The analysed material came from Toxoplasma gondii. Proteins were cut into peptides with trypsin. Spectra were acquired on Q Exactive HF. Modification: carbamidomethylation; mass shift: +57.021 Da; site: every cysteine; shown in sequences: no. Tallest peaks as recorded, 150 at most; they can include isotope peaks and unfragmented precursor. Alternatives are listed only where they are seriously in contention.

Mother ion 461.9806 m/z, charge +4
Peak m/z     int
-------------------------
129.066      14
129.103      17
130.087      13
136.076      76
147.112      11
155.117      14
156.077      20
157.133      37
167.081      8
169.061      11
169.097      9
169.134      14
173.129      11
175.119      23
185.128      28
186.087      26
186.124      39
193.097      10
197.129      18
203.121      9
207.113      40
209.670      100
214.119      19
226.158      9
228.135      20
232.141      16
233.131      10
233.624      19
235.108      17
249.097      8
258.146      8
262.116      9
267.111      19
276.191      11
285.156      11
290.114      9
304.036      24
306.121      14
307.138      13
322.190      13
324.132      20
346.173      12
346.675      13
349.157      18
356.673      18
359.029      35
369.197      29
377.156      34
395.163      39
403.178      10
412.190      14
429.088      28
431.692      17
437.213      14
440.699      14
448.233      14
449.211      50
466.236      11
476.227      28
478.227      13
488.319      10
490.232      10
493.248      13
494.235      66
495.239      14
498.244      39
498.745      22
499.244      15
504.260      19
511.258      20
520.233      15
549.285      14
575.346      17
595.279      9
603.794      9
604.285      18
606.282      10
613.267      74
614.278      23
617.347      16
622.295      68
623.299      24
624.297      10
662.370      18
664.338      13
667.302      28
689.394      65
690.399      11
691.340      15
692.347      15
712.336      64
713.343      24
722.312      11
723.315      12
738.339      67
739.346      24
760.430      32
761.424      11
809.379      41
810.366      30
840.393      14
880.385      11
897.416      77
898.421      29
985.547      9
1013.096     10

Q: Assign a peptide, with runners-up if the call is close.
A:
1. EHGAVQINVGQVDEHGR 0.99

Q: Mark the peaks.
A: y1 = 175.119; y2 = 232.141; y3 = 369.197; y4 = 498.244; y5 = 613.267; y5(2+) = 307.138; y6 = 712.336; y6(2+) = 356.673; y7 = 840.393; y8 = 897.416; y8(2+) = 449.211; b2 = 267.111; b3 = 324.132; b4 = 395.163; b5 = 494.235; b6 = 622.295; y7-17(2+) = 412.190; y8-17 = 880.385; y8-17(2+) = 440.699; y9-17(2+) = 490.232; y11-17(2+) = 603.794; b2-18 = 249.097; b3-18 = 306.121; b4-18 = 377.156; b5-18 = 476.227; b6-18 = 604.285; b9-17(2+) = 466.236; int GAV = 228.135; int VGQ = 285.156; b5 13C = 495.239; y4 13C = 499.244; b6 13C = 623.299; b6 13C2 = 624.297; y6 13C = 713.343; y8 13C = 898.421

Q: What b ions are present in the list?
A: b2, b3, b4, b5 and b6.

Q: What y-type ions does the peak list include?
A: y1, y2, y3, y4, y5, y6, y7 and y8.

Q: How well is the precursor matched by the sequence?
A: The error is +0.4 ppm, given a calculated m/z of 461.9804.

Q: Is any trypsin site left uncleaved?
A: No.